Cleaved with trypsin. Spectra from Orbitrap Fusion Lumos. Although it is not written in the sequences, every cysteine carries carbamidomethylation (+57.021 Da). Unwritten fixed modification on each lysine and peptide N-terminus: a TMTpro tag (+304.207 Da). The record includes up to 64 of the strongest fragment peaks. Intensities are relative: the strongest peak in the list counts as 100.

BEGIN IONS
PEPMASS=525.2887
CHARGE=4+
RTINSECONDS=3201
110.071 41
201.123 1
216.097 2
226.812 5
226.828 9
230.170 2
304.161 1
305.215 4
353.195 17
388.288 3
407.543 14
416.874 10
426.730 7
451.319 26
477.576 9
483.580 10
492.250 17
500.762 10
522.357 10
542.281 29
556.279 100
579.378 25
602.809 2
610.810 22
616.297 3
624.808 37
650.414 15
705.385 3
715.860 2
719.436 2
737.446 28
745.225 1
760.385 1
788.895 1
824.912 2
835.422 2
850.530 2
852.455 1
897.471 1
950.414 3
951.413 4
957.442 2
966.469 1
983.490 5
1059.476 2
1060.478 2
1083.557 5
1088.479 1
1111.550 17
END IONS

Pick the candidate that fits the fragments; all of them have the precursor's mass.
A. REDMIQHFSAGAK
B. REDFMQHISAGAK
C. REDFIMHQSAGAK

B, sequence REDFMQHISAGAK.

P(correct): 0.99
Annotated peaks: 110.07 imm. H, 201.12 int(IS), 216.10 int(SAG), 305.22 intact tag, 353.20 b3 2+, 416.87 b7 3+, 426.73 b4 2+, 451.32 y1, 483.58 b9 3+, 492.25 b5 2+, 522.36 y2, 556.28 b6 2+, 579.38 y3, 616.30 b7-NH3 2+, 624.81 b7 2+, 650.41 y4, 705.39 b3, 715.86 b9-H2O 2+, 719.44 y5-H2O, 737.45 y5, 760.39 b10 2+, 788.90 b11 2+, 835.42 b4-NH3, 850.53 y6, 852.46 b4, 966.47 b5-NH3, 983.49 b5, 1083.56 a6, 1111.55 b6